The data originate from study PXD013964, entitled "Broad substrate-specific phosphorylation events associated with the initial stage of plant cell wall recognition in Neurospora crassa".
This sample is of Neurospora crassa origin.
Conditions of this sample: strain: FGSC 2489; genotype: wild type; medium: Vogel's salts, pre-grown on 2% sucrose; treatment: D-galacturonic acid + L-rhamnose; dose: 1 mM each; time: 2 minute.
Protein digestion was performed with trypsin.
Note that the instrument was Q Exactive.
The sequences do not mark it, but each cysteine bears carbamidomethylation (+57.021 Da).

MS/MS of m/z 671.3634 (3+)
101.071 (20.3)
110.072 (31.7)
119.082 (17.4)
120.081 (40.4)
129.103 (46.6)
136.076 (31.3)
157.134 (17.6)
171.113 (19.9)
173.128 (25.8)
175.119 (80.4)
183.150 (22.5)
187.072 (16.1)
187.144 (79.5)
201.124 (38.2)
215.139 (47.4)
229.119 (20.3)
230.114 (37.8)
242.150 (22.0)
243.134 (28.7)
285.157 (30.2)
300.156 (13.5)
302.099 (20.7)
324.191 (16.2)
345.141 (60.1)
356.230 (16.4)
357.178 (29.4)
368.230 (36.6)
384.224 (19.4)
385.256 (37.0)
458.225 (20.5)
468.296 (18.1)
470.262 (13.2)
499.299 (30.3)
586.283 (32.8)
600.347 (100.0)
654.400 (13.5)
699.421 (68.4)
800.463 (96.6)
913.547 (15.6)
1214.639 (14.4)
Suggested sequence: TQDIQIVADDLTVTNPLR
Conf.: 99%
Other candidates: none in contention
Mods: none; Elemental formula: C86H146N24O31; Calculated mass: 2011.0586 Da; Explained intensity: 73%; From protein: Enolase (emp-7, Q7RV85); Residues: 314-331; Taxon: Neurospora crassa; Order not shown by the fragments: T1-Q2, I6-V7, A8-D10, P16-L17
Interpreted peaks: 101.071: immonium Q, 171.113: internal-VA, 173.128: internal-TV-CO, 175.119: y1+, 187.072: internal-AD, 187.144: internal-LT-CO, 201.124: internal-TV, 215.139: internal-LT, 229.119: internal-DI, 230.114: b2+, 242.150: internal-IQ, 302.099: internal-ADD, 345.141: b3+, 357.178: internal-QDI, 368.230: y3-NH3+, 385.256: y3+, 458.225: b4+, 470.262: internal-DIQI, 499.299: y4+, 586.283: b5+, 600.347: y5+, 699.421: y6+, 800.463: y7+, 913.547: y8+, 1214.639: y11+